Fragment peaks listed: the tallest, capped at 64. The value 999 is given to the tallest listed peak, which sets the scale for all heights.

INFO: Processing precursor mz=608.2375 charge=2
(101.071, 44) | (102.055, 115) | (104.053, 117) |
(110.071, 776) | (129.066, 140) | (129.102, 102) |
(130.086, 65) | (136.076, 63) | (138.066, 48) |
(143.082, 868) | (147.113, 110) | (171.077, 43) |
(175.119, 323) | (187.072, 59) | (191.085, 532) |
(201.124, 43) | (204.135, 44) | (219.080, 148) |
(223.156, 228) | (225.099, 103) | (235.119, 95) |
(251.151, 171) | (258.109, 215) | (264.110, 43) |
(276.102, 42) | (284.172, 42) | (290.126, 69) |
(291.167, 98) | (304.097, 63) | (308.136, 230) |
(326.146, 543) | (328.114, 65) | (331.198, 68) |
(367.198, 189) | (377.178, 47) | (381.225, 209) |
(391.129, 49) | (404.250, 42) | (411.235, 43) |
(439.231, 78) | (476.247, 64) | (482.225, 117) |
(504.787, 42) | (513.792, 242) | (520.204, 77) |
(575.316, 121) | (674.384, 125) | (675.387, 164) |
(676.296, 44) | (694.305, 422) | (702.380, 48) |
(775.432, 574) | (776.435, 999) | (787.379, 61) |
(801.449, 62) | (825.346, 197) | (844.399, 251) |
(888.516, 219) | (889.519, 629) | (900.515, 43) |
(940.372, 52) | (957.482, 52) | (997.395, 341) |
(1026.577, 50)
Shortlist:
- SMGDMPDDGYK (confident)
Molecular formula: C49H74N12O20S2 | Calculated monoisotopic mass: 1214.4584 Da | Error: +1.7 ppm | Share of listed intensity explained: 25% | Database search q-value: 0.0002 | Peptide ends: one end was not made by the enzyme | Residues whose order the peaks leave open: S1-M2, P6-D7, G9-Y10
Assigned peaks: a2 at 191.085, y6 at 694.305, y9 at 997.395, y7 at 825.346, y3 at 367.198, b2 at 219.080, immonium M at 104.053, y4 at 482.225, y1 at 147.113, y1-H2O at 129.102, y5-H2O²⁺ at 290.126, int. PDD at 328.114, y1-NH3 at 130.086, int. MGD at 304.097, immonium Y at 136.076, y8 at 940.372, b4 at 391.129, y6-H2O at 676.296, b3 at 276.102

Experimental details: Proteins were subjected to digestion with trypsin. Fragmentation used: HCD.